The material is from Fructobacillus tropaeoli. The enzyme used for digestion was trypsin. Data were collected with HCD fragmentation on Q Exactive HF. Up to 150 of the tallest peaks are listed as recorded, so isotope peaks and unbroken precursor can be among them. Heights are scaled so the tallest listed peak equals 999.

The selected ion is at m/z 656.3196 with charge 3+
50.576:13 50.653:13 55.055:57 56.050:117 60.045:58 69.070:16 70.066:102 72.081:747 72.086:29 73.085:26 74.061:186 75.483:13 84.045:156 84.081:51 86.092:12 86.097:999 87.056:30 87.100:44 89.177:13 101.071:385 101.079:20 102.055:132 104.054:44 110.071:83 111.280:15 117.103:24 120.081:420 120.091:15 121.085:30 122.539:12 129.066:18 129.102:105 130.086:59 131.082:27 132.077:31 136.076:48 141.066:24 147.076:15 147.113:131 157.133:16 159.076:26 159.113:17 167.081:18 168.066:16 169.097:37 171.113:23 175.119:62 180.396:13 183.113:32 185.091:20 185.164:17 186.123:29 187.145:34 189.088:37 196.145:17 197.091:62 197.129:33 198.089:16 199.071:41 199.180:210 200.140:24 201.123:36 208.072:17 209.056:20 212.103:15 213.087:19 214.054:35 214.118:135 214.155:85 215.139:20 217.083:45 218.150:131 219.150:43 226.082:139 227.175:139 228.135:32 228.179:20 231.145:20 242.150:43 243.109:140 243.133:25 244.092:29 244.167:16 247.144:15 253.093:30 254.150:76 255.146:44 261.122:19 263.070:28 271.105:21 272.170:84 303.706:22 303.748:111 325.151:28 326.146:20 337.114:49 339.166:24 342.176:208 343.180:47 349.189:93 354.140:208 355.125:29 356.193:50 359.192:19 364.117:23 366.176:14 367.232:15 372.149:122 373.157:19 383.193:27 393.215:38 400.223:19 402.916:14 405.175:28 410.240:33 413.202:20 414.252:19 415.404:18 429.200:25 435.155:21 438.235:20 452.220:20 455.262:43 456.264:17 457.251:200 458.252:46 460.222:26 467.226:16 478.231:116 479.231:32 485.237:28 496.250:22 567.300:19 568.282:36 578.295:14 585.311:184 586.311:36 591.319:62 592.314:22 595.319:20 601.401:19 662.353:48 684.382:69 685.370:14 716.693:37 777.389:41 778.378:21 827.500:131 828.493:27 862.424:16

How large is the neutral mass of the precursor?
With 1.00728 as the proton mass, (m/z − 1.00728) × 3 = 1965.937 Da.

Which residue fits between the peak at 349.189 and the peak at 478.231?
The step is 129.042; glutamate (E) has residue mass 129.043 and matches it.

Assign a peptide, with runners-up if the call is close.
#1 VNQIGTLSETM(ox)DAIEMAK (very strong)

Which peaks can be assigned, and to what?
Imm-S	60.045
Imm-V	72.081
Imm-V iso1	73.085
y1++	74.061
Imm-E-H2O	84.045
Imm-K-NH3	84.081
Imm-L/I	86.097
Imm-N	87.056
Imm-L/I iso1	87.100
Imm-Q	101.071
Imm-E	102.055
Imm-M	104.054
y1-H2O+	129.102
y1-NH3+	130.086
y1+	147.113
a2+	186.123
b2-NH3+	197.091
y2-H2O+	200.140
y2-NH3+	201.123
b2+	214.118
y2+	218.150
b3-NH3+	325.151
b3+	342.176
b3+ iso1	343.180
y3+	349.189
int(NQI)	356.193
int(GTLS)	359.192
int(TM(ox)D)	364.117
int(DAIE)	429.200
int(TM(ox)DA)	435.155
b4-NH3+	438.235
b4+	455.262
b4+ iso1	456.264
y4-H2O+	460.222
y4+	478.231
y4+ iso1	479.231
y5+	591.319
b6-H2O+	595.319
y6+	662.353
y7+	777.389

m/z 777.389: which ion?
Ion y7+ is the peak at m/z 777.389: the last 7 residues (DAIEMAK), charge 1+.